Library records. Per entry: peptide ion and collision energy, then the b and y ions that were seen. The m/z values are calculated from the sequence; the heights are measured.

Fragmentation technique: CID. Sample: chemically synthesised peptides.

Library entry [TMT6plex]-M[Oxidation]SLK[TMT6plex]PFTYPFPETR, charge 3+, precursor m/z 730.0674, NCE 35
276.167   40 y2
377.206   3 b1
464.238   2 b2
467.793   23 b4 2+
502.262   6 y4
577.322   4 b3
589.854   6 b6 2+
627.811   1 y10 2+
640.378   13 b7 2+
649.330   2 y5
721.910   15 b8 2+
746.383   28 y6
770.436   2 b9 2+
806.440   7 y11 2+
843.970   24 b10 2+
862.982   13 y12 2+
892.497   4 b11 2+
906.498   16 y13 2+
909.446   12 y7
934.580   4 b4
957.018   100 b12 2+
1007.542   8 b13 2+
1010.494   10 y8
1031.632   2 b5
1157.563   2 y9
1254.615   24 y10
1442.812   2 b8

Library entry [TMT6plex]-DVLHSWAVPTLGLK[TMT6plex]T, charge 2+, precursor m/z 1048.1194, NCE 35
345.197   11 b1
444.266   9 b2
477.323   6 y2
519.782   1 b7 2+
529.345   2 y8 2+
557.350   19 b3
590.407   4 y3
647.429   12 y4
694.409   19 b4
701.419   1 y11 2+
724.909   2 b11 2+
753.419   3 b12 2+
760.513   8 y5
769.948   3 y12 2+
781.441   17 b5
809.961   3 b13 2+
826.490   1 y13 2+
861.561   6 y6
876.024   2 y14 2+
958.613   100 y7
967.520   12 b6
988.590   43 b14 2+
1038.557   16 b7
1057.682   13 y8
1128.719   18 y9
1137.625   63 b8
1314.798   13 y10
1401.830   22 y11
1448.810   1 b11
1505.831   1 b12
1538.889   10 y12
1618.915   3 b13
1651.973   4 y13
1751.042   3 y14

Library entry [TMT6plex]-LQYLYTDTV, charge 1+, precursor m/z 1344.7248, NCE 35
471.313   52 b2
634.376   71 b3
747.460   100 b4
910.524   76 b5
1011.571   29 b6
1126.598   90 b7
1227.646   14 b8

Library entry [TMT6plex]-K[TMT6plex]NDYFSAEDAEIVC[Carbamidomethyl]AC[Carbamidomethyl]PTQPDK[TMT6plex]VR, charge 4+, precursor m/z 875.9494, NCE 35
294.218   1 b1 2+
316.226   7 y3 2+
351.239   2 b2 2+
408.753   46 b3 2+
422.266   4 y5 2+
443.910   1 y9 3+
486.295   2 y6 2+
490.284   9 b4 2+
536.819   1 y7 2+
553.955   2 y12 3+
563.818   11 b5 2+
585.346   19 y8 2+
587.428   6 b1
591.650   1 y13 3+
607.335   19 b6 2+
631.445   17 y3
634.664   5 y14 3+
642.853   11 b7 2+
658.343   3 y15 3+
665.361   15 y9 2+
696.685   1 y16 3+
701.471   19 b2
707.374   25 b8 2+
739.700   4 y17 3+
746.472   4 y4
763.379   3 y18 3+
764.888   100 b9 2+
780.895   43 y11 2+
792.389   6 y19 3+
800.406   43 b10 2+
816.498   14 b3
830.429   62 y12 2+
841.412   4 y20 3+
843.525   90 y5
864.928   38 b11 2+
886.971   16 y13 2+
921.470   55 b12 2+
934.109   2 y22 3+
951.492   21 y14 2+
971.004   15 b13 2+
971.584   20 y6
972.123   4 y23 3+
979.561   6 b4
987.011   38 y15 2+
1044.524   23 y16 2+
1051.019   4 b14 2+
1072.631   4 y7
1076.537   2 b22 3+
1086.538   7 b15 2+
1109.046   21 y17 2+
1126.630   7 b5
1144.564   9 y18 2+
1166.553   8 b16 2+
1169.684   31 y8
1188.080   9 y19 2+
1213.662   2 b6
1261.615   5 y20 2+
1265.603   2 b18 2+
1284.699   2 b7
1329.715   9 y9
1343.146   26 y21 2+
1400.752   6 y10
1413.741   1 b8
1435.672   7 b21 2+
1528.768   2 b9
1560.782   5 y11
1599.806   1 b10
1659.851   2 y12
1728.848   2 b11
1841.932   1 b12

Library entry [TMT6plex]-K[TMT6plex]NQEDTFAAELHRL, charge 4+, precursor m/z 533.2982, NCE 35
213.135   4 y3 2+
269.677   8 y4 2+
288.203   6 y2
294.218   3 b1 2+
334.198   3 y5 2+
351.239   1 b2 2+
369.716   14 y6 2+
405.235   10 y7 2+
415.268   3 b3 2+
425.262   48 y3
477.241   2 y12 3+
478.769   3 y8 2+
479.790   8 b4 2+
515.255   3 y13 3+
537.303   11 b5 2+
538.346   19 y4
587.428   45 b1
614.997   9 b12 3+
661.361   94 b7 2+
667.389   35 y5
696.880   100 b8 2+
732.398   54 b9 2+
738.426   23 y6
796.920   67 b10 2+
809.463   12 y7
853.462   9 b11 2+
956.531   1 y8

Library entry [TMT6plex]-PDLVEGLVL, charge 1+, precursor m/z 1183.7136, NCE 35
442.250   16 b2
555.334   12 b3
654.402   19 b4
783.445   31 b5
840.466   26 b6
953.551   78 b7
1052.619   100 b8